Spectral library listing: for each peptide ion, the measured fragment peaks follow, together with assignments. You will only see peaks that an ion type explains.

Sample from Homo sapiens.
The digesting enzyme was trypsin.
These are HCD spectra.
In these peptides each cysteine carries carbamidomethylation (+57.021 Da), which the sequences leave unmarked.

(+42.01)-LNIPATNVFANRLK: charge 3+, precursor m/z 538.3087
(120.081, 108) Imm-F; (128.107, 460) a1+; (129.102, 33) y1-H2O+; (141.102, 99) int PA-CO; (147.113, 44) y1+; (169.097, 162) int PA; (200.140, 137) y3-NH3++; (216.098, 47) int TN; (228.135, 52) int NI; (242.150, 110) a2+
(252.134, 161) b2-H2O+; (253.119, 34) b2-NH3+; (270.145, 980) b2+; (374.730, 96) y6++; (383.231, 99) b3+; (384.188, 126) int PATN; (410.906, 36) y11+++; (481.288, 25) y8++; (483.256, 97) int PATNV; (530.345, 55) y4+
(531.805, 129) y9++; (558.810, 39) y10-NH3++; (567.325, 123) y10++; (601.379, 212) y5+; (606.848, 101) y11-H2O++; (607.340, 180) y11-NH3++; (615.852, 999) y11++; (672.393, 125) y12++; (731.422, 34) y6-NH3+; (748.447, 534) y6+
(847.519, 128) y7+; (961.558, 124) y8+; (1045.587, 24) y9-NH3+; (1062.610, 132) y9+; (1133.645, 138) y10+; (1230.700, 67) y11+
Est. probability: 0.99